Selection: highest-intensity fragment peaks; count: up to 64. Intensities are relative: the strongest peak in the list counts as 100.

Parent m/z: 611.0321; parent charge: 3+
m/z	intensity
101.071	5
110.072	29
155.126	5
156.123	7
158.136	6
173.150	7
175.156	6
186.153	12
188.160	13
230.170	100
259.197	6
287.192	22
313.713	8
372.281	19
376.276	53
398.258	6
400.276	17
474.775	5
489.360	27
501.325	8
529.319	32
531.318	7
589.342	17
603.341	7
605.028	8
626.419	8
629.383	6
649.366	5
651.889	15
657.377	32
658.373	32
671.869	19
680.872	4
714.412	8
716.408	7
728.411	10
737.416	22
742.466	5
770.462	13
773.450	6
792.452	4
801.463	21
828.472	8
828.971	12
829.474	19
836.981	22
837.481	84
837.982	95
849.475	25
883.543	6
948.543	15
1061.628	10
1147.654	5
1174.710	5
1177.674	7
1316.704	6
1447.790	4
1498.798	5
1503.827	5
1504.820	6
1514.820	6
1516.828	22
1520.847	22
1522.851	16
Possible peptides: not identified
Precursor neutral mass: 1830.074 Da

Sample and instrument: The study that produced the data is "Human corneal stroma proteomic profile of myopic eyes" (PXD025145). Sample species: Homo sapiens. Lenticule stroma pooled, SDT lysis, FASP trypsin digestion, TMT labelling (6 channels), high-pH reversed-phase fractionation; nano-LC C18, Q Exactive positive mode, data-dependent top-10 HCD. Experimental condition: run type: fraction series; material: corneal stroma tissue (surgical lenticule); clinical group: myopia; tmt channels: low myopia (3 pools) and high myopia (3 pools); fraction: fraction 14. The sample was digested using trypsin. The peptide ions were fragmented by HCD; the mass spectrometer was Q Exactive.